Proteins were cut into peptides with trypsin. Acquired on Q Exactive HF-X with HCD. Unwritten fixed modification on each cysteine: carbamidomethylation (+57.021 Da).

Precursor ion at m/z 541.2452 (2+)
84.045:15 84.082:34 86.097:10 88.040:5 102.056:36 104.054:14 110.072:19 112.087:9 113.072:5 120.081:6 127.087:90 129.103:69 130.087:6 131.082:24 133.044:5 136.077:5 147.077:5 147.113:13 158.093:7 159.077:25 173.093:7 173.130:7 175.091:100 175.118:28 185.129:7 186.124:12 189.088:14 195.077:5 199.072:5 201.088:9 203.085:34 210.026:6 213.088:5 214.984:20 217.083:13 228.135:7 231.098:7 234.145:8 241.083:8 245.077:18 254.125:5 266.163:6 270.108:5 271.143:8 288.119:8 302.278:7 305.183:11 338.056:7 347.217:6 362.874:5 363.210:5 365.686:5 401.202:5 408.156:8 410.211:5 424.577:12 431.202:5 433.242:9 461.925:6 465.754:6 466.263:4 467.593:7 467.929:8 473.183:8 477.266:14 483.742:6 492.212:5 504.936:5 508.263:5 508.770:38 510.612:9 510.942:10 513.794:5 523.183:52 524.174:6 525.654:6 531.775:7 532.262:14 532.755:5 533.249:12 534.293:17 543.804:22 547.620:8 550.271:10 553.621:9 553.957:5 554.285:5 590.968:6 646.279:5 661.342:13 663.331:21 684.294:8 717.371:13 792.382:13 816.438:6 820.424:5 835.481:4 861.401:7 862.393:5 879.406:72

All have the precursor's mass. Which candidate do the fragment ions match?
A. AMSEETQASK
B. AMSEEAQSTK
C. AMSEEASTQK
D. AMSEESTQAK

The peptide is AMSEETQASK (A). b and y ions with a match: 9 for A, 6 for B, 6 for C and 6 for D.

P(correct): 0.99
Identified fragments: 175.091 -> a2, 879.406 -> y8, 129.103 -> y1-H2O, 102.056 -> E immonium, 84.082 -> K-NH3 immonium, 203.085 -> b2, 663.331 -> y6, 534.293 -> y5, 84.045 -> E-H2O immonium, 104.054 -> M immonium, 792.382 -> y7, 147.113 -> y1, 305.183 -> y3, 433.242 -> y4, 234.145 -> y2, 861.401 -> y8-H2O, 130.087 -> y1-NH3, 431.202 -> y8-H2O++